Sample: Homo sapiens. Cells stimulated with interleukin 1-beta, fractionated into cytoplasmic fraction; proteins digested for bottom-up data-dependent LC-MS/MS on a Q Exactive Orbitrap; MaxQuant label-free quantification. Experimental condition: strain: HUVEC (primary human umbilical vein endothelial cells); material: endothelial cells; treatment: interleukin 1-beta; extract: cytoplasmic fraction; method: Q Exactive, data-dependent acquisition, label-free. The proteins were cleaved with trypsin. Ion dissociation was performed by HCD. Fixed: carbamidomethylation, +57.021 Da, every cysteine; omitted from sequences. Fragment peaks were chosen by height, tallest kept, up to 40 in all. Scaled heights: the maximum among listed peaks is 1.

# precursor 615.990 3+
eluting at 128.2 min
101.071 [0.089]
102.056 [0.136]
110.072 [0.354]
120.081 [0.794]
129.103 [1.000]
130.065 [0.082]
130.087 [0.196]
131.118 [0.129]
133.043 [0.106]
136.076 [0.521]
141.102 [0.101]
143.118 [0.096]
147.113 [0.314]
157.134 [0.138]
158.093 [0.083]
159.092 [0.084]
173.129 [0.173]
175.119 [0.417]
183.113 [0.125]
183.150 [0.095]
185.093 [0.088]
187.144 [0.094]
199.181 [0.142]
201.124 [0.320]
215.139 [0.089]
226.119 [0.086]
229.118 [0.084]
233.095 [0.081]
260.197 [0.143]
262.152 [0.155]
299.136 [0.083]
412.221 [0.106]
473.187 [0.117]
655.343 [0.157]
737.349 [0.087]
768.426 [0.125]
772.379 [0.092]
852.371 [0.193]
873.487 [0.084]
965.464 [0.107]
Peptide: DLKPSNLLLN(deam)TTCDLK [50%]; DLKPSNLLIN(deam)TTCDLK [50%]
Neutral mass: 1844.948 Da
Ion assignments under the best match: {"129.10": "y1-H2O", "130.09": "y1-NH3", "133.04": "imm C(cam)", "147.11": "y1", "201.12": "a2", "229.12": "b2", "260.20": "y2", "299.14": "internal PSN", "412.22": "internal PSNL", "655.34": "b6", "737.35": "y6", "768.43": "b7", "852.37": "y7", "965.46": "y8"}